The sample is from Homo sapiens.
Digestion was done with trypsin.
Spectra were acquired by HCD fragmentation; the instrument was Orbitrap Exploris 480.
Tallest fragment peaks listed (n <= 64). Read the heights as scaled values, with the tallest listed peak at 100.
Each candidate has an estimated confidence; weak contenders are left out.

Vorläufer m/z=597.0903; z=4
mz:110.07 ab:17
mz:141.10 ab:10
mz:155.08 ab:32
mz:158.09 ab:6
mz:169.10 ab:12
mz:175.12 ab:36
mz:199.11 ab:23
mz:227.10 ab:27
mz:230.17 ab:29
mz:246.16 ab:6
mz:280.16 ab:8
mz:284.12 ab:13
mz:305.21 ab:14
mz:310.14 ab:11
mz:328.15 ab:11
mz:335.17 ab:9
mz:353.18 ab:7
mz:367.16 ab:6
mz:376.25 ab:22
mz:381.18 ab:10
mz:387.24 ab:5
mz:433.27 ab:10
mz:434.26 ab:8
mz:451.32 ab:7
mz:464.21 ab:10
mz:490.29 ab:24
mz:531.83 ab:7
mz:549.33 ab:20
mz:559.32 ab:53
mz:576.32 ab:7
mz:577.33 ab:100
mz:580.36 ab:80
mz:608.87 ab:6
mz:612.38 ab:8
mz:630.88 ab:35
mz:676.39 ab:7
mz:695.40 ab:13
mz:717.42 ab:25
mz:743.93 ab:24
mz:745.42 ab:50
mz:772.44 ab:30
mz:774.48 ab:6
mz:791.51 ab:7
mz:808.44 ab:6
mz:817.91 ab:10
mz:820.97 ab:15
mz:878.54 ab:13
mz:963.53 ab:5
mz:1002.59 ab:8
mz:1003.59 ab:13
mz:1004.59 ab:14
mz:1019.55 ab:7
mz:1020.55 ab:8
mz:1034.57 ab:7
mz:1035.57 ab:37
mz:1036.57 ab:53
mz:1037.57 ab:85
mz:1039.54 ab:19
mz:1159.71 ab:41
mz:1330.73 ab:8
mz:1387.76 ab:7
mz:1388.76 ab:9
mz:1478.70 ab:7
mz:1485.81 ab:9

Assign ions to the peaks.
141.10	internal-PA-28
155.08	internal-PG
158.09	y1-17
169.10	internal-PA
175.12	y1
199.11	internal-TP
227.10	internal-PE
284.12	internal-GPE
305.21	whole tag
310.14	internal-PET-18
328.15	internal-PET
353.18	internal-SPAP
376.25	b1
381.18	internal-PGPE
387.24	y8^3+
433.27	b2
490.29	b3
531.83	y7^2+
549.33	a4
559.32	b4-18
577.33	b4
580.36	y8^2+
630.88	y9^2+
695.40	y10^2+
717.42	a6
743.93	y11^2+
745.42	b6
772.44	y12^2+
774.48	y4-17
791.51	y4
820.97	y13^2+
878.54	y5
1159.71	y8

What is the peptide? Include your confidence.
[+304.2071]-AGGSPAPGPETPAISPSK[+304.2071]R
Probability correct: 99%

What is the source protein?
Deoxyuridine 5'-triphosphate nucleotidohydrolase, mitochondrial (DUT, P33316), residues 85 to 103.

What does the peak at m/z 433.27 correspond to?
The ion at m/z 433.27 is b2, corresponding to the first 2 residues (AG), charge 1+.

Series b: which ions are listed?
b1, b2, b3, b4 and b6.

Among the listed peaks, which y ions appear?
y1, y4, y5, y7, y8, y9, y10, y11, y12 and y13.